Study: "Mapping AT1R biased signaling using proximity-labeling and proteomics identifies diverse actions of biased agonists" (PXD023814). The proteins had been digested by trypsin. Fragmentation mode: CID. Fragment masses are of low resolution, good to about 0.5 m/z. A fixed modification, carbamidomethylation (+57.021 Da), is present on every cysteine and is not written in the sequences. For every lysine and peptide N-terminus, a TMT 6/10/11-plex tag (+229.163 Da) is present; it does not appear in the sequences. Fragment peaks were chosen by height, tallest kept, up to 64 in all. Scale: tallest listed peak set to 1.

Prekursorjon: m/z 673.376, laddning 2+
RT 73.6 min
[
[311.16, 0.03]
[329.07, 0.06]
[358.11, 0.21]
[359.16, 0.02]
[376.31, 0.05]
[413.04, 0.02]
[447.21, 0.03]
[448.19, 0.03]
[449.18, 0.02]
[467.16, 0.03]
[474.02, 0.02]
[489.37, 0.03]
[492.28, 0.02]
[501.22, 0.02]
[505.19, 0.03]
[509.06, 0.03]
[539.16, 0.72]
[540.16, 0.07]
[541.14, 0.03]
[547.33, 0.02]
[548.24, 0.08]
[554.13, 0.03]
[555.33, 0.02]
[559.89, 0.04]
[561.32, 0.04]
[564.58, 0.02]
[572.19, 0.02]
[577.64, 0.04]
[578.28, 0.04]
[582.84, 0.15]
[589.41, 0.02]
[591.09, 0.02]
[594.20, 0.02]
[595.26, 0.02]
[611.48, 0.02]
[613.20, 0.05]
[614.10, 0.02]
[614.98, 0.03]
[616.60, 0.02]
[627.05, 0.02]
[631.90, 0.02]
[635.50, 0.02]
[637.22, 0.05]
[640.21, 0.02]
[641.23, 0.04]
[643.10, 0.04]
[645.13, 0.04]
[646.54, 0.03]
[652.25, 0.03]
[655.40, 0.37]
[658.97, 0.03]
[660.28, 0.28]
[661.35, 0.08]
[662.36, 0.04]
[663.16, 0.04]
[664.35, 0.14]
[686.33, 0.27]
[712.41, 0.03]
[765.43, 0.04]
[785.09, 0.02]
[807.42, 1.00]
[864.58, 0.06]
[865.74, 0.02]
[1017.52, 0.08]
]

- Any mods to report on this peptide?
  Yes, modified as follows: oxidation on M8.

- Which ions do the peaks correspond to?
  y2 at 329.07, y4 at 539.16, y5 at 686.33, b2 at 448.19, b3 at 561.32, b4 at 660.28, b5 at 807.42, b7 at 1017.52, precursor-H2O++ at 664.35, y4 isotope at 540.16, b4 isotope at 661.35

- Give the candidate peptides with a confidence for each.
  {"FALVFPLM(ox)Y": 0.98}

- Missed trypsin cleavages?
  None were missed.

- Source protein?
  Succinate dehydrogenase cytochrome b560 subunit, mitochondrial (SDHC, Q99643), residues 118 to 126.

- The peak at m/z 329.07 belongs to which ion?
  Ion: y2. m/z: 329.07. Corresponds to the last 2 residues (MY), charge 1+.